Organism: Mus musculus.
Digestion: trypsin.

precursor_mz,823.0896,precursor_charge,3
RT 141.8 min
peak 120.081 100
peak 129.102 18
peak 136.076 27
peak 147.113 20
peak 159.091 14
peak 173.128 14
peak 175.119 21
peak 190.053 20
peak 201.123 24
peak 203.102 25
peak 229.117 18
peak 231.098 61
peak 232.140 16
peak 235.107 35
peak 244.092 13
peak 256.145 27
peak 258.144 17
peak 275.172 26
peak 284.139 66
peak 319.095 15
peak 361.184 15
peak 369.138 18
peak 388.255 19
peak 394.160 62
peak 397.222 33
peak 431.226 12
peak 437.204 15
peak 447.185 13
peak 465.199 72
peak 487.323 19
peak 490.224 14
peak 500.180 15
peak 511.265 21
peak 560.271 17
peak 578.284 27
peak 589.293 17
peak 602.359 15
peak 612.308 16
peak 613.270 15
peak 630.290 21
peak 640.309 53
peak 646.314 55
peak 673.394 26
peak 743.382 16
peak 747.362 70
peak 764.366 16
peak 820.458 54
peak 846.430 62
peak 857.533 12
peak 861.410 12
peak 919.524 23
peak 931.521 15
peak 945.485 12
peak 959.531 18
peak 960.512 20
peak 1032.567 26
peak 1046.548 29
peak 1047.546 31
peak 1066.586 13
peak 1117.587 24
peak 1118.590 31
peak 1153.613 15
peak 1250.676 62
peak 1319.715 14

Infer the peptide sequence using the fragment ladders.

Since the precursor at m/z 823.0896 has charge 3+, its neutral mass is 2466.247 Da.

y series from the C-terminal end, starting value H2O + H+ (19.018):
y1 147.113: +128.095 = K
y2 275.172: +128.059 = Q
y3 388.255: +113.083 = L/I
y4 487.323: +99.068 = V
y5 602.359: +115.036 = D
y6 673.394: +71.035 = A
y7 820.458: +147.064 = F
y8 919.524: +99.066 = V
y9 1066.586: +147.062 = F
y10 1153.613: +87.027 = S
y11 1250.676: +97.063 = P
The gap from the last y ion to the whole peptide (MH+) is 1216.58, which corresponds to an open gap

With a proton (1.007) as the starting point, the b ladder from the N-terminus reads:
b2 231.098: +230.091 = a gap, perhaps E + T, or M + V
b3 394.160: +163.062 = Y
b4 465.199: +71.039 = A
b5 578.284: +113.085 = L/I
b7 861.410: +283.126 = a gap, perhaps P + W

b 861.410 plus y 1250.676 differs from the neutral mass plus two protons by 356.18 = an open gap

Partial sequence: (230.091 Da)YAL(283.126 Da)(356.18 Da)PSFVFADVLQK. L stands for leucine or isoleucine, which have the same mass.

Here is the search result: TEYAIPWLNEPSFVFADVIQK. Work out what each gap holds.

The gap of 230.091 is TE, calculated 230.090.
The gap of 283.126 is PW, calculated 283.132.
The gap of 356.18 is LNE, calculated 356.170.
Whole peptide: calculated 2466.247 Da, measured 2466.247.

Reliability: high
Interpreted peaks: imm(F) (120.081), y(1)-18 (129.102), imm(Y) (136.076), y(1) (147.113), imm(W) (159.091), a(2) (203.102), b(2) (231.098), internal YA (235.107), internal NE (244.092), internal PW-28 (256.145), y(2)-17 (258.144), y(2) (275.172), internal PW (284.139), y(3) (388.255), b(3) (394.160), internal IPW (397.222), internal PSFV (431.226), a(4) (437.204), b(4)-18 (447.185), b(4) (465.199), y(4) (487.323), internal PWLN (511.265), b(5)-18 (560.271), b(5) (578.284), y(5) (602.359), internal PWLNE (640.309), y(6) (673.394), y(7) (820.458), b(7) (861.410), y(8) (919.524), y(16)^2 (945.485), y(9) (1066.586), y(10) (1153.613), y(11) (1250.676)
Another precursor seems to contribute: QAADMILLDDNFASIVTGVEEGR, 3+, precursor 822.07. Ions: y(1) (175.119), y(2) (232.140), y(3) (361.184), y(4) (490.224), y(5) (589.293), b(6) (630.290), y(6) (646.314), y(7) (747.362), y(8) (846.430), y(10) (1046.548), y(11) (1117.587)